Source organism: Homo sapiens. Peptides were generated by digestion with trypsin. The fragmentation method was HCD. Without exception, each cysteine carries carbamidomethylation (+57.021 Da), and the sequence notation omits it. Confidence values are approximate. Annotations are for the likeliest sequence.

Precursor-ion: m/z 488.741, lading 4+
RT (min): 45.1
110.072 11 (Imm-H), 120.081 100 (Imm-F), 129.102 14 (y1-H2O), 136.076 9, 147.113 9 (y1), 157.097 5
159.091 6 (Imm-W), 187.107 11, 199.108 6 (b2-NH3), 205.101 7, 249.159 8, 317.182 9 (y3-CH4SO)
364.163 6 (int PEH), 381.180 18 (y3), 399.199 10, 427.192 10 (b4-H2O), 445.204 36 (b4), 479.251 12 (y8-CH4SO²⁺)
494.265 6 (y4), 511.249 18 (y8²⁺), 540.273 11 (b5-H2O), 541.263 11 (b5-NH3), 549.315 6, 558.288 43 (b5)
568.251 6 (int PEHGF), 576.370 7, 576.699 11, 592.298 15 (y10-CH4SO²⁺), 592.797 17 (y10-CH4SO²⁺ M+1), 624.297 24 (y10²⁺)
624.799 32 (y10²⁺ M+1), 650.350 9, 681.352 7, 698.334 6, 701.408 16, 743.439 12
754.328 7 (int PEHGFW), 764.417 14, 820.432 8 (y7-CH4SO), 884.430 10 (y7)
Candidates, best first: {"KSNDLFPEHGFWISM[+15.9949]K": 0.99}
PTMs: oxidation on M15
Formula: C90H130N22O25S
Theoretical neutral mass: 1950.9298 Da
Explained intensity: 76%
Bonds covered: 8 of 15
Source protein: Ret finger protein-like 4B (RFPL4B, Q6ZWI9)
Protein positions: 170-185
Taxon: Homo sapiens
Observed mass: 1950.935 Da